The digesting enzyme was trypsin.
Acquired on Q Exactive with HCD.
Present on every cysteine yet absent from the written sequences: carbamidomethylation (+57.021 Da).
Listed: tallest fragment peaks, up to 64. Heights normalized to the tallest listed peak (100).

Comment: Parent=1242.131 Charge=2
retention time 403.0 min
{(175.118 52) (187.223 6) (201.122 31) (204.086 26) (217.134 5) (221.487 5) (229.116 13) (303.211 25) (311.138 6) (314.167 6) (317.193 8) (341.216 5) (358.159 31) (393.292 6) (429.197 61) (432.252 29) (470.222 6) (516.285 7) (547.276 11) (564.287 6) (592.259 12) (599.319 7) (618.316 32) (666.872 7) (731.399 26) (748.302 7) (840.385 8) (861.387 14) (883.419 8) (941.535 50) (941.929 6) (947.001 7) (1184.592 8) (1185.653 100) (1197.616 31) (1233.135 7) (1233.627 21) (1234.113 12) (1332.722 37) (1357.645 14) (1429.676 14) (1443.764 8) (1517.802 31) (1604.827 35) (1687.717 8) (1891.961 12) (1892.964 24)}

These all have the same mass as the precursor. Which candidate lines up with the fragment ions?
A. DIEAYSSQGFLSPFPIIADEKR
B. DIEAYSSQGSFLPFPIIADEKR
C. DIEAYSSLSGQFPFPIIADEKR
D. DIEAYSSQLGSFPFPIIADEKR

C. Matched b and y ions stand at 14 for A, 14 for B, 18 for C and 16 for D.

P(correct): 99%
Assigned peaks: 175.12 is y1+ | 201.12 is a2+ | 229.12 is b2+ | 303.21 is y2+ | 314.17 is int. IEA | 358.16 is b3+ | 429.20 is b4+ | 432.25 is y3+ | 547.28 is y4+ | 592.26 is b5+ | 618.32 is y5+ | 666.87 is y11++ | 731.40 is y6+ | 748.30 is b7-H2O+ | 861.39 is b8-H2O+ | 941.54 is y8+ | 1184.59 is y21++ | 1185.65 is y10+ | 1332.72 is y11+ | 1443.76 is y12-NH3+ | 1517.80 is y13+ | 1604.83 is y14+ | 1891.96 is y17+ | 1892.96 is y17+ M+1